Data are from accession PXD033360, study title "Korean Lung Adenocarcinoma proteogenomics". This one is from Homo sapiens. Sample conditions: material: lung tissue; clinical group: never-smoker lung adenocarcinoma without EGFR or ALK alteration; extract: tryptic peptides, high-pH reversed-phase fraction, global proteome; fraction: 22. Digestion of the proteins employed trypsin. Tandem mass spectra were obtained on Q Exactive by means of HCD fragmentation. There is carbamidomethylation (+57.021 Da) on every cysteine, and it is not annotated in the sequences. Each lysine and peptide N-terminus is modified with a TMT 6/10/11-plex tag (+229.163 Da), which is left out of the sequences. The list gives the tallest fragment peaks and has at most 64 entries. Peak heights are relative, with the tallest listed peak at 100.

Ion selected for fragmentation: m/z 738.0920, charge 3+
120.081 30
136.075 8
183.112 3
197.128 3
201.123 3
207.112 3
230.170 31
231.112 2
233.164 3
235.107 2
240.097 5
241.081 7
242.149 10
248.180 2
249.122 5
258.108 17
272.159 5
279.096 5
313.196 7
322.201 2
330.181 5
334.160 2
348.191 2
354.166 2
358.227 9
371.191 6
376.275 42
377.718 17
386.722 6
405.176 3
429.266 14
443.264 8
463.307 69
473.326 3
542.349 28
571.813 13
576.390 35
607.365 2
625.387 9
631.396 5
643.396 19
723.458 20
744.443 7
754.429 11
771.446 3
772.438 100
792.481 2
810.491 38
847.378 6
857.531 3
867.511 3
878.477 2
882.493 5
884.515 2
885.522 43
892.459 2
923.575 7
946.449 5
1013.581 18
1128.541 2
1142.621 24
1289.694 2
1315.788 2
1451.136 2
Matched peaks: 120.081 -> imm F, 183.112 -> internal IS-H2O, 201.123 -> internal IS, 207.112 -> internal SF-CO, 230.170 -> intact tag, 235.107 -> internal SF, 240.097 -> internal QE-H2O, 242.149 -> internal IQ, 258.108 -> internal QE, 330.181 -> internal FIS-H2O, 348.191 -> internal FIS, 358.227 -> b1, 371.191 -> internal EIQ, 376.275 -> y1, 405.176 -> internal QEF, 429.266 -> b2, 463.307 -> y2, 542.349 -> b3, 576.390 -> y3, 625.387 -> b4-H2O, 643.396 -> b4, 723.458 -> y4, 744.443 -> a5, 754.429 -> b5-H2O, 772.438 -> b5, 792.481 -> y5-H2O, 810.491 -> y5, 857.531 -> a6, 867.511 -> b6-H2O, 885.522 -> b6, 923.575 -> y6, 1013.581 -> b7, 1142.621 -> b8, 1289.694 -> b9
Candidate peptides:
  QALTEIQEFISFISK (99%)
PTMs: only the fixed ones; Elemental formula: C97[13C]8H168N20[15N]2O29; Calculated monoisotopic mass: 2211.2557 Da; Precursor error: -0.7 ppm; Neutral mass: 2211.254 Da; Termini: one end was not made by the enzyme; Residues whose order the peaks leave open: none